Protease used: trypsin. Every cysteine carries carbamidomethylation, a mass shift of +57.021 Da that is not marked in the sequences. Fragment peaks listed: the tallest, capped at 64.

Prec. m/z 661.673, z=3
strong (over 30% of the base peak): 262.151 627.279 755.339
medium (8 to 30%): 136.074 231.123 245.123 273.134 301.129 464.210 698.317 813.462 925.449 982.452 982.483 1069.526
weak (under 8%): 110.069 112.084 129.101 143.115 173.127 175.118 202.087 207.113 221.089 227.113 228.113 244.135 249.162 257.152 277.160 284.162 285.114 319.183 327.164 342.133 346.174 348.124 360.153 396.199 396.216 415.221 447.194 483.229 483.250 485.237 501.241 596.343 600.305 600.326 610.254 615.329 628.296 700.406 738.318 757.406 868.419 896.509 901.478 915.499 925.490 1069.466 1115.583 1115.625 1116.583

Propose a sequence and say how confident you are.
AKHYLSLTSGGLGAYSDSR
Probability: 99%

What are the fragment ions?
175.12,y1
262.15,y2
464.21,y4
627.28,y5
698.32,y6
755.34,y7
868.42,y8
925.45,y9
982.45,y10
813.46,b7
1115.58,b11
245.12,y2-NH3
360.15,y3-NH3
610.25,y5-NH3
738.32,y7-NH3
319.18,b3-H2O
483.23,b4-NH3
896.51,b8-H2O
273.13,HY-CO internal
301.13,HY internal
110.07,H immonium
136.07,Y immonium

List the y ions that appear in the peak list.
y1, y2, y4, y5, y6, y7, y8, y9 and y10.

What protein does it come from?
Glutamate--glyoxylate aminotransferase 1 (GGAT1, Q9LR30), residues 89 to 107; number of other genes with the same peptide: 3.

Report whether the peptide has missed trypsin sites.
The sequence shows 1: after K2.